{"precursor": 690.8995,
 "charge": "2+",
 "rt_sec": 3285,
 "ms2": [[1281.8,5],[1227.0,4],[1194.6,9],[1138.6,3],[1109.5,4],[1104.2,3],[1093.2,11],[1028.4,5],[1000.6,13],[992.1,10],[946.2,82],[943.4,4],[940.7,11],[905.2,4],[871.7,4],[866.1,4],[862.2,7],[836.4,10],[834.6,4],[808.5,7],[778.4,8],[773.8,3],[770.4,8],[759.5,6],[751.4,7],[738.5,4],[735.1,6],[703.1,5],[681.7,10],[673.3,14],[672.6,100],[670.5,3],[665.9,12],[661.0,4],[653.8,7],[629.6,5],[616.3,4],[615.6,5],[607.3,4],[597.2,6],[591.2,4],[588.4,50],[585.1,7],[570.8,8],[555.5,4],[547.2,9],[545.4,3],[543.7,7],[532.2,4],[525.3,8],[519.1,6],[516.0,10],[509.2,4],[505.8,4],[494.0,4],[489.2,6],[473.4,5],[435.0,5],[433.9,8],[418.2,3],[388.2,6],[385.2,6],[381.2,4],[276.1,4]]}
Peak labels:
  381.2 y3 +FSK
  494.0 y4 +I
  607.3 y5 +I
  946.2 y8 +PLE
  1093.2 y9 +F
  547.2 y9++
  1194.6 y10 +T
  532.2 b5
  1000.6 b9
  681.7 parent-H2O++
Hits:
1. VSTFPLEIIFSK: 99%
Mods: none; Formula: C67H105N13O18; Precursor mass error: +10.4 ppm; Explained intensity: 25%; Bonds covered: 7 of 11; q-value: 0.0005; Protein: DNA replication and repair protein RecF (recF, A0A2T5IIJ0); Protein positions: 78-89; Protein's organism: Trichococcus patagoniensis

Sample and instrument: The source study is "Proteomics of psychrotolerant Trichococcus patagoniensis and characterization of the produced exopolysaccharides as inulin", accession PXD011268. Material from Trichococcus patagoniensis was analysed. Sample conditions: strain: DSM 18806T; material: cells; treatment: growth at 0 °C; extract: French press lysate, in-gel tryptic digest; fraction: gel slice c. Proteins were subjected to digestion with trypsin. Instrument = LTQ Orbitrap; fragmentation = CID. Low-resolution MS/MS; allow 0.5 m/z on fragment masses.